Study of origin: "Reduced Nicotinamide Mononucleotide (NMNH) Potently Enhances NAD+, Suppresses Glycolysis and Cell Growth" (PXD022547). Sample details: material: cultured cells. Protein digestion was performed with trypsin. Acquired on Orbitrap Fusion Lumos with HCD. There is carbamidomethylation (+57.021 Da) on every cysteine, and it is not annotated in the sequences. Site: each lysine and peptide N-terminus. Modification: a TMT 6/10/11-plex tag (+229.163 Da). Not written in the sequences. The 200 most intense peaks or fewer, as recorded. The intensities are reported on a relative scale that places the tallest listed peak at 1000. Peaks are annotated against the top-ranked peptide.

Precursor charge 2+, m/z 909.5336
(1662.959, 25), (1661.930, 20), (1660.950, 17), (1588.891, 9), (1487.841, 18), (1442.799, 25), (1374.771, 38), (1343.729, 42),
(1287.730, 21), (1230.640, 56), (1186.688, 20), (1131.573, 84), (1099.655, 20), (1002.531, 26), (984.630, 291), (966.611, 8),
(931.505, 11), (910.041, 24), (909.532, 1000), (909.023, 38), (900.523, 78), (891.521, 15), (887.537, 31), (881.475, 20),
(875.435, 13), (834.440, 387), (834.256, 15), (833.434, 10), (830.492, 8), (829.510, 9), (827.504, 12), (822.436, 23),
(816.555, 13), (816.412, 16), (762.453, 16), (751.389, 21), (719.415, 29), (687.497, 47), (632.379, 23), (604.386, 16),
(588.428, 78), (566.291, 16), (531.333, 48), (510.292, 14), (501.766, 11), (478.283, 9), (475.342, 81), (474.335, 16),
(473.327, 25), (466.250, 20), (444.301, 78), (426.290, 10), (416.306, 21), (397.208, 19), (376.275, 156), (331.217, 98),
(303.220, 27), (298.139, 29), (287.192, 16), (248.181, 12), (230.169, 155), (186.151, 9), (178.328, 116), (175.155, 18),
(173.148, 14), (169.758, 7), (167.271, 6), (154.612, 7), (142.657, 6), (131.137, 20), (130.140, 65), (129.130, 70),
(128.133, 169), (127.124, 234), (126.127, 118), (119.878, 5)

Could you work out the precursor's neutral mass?
Using (m/z − 1.00728) × 2, the mass is 1817.053 Da.

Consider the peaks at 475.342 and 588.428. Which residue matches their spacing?
gap=113.086; residue=leucine or isoleucine (L/I); residue mass=113.084

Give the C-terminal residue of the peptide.
Lysine [K].

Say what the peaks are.
376.275 y1 +K, 475.342 y2 +V, 588.428 y3 +L, 687.497 y4 +V, 984.630 y7 +PAE, 1099.655 y8 +D, 1186.688 y9 +S, 1287.730 y10 +T, 1374.771 y11 +S, 1487.841 y12 +I, 331.217 b1 +T, 444.301 b2 +I, 531.333 b3 +S, 632.379 b4 +T, 719.415 b5 +S, 834.440 b6 +D, 931.505 b7 +P, 1002.531 b8 +A, 1131.573 b9 +E, 1230.640 b10 +V, 1343.729 b11 +L, 1442.799 b12 +V, 966.611 y7-H2O, 426.290 b2-H2O, 303.220 a1, 416.306 a2, 604.386 a4, 900.523 parent-H2O++, 909.532 parent++, 298.139 internal PAE, 397.208 internal PAEV, 510.292 internal PAEVL, 230.169 cleaved tag, 126.127 tag reporter, 127.124 tag reporter, 128.133 tag reporter, 129.130 tag reporter, 130.140 tag reporter, 131.137 tag reporter, 910.041 parent++ M+1

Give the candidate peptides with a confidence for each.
{"TISTSDPAEVLVK": "99%"}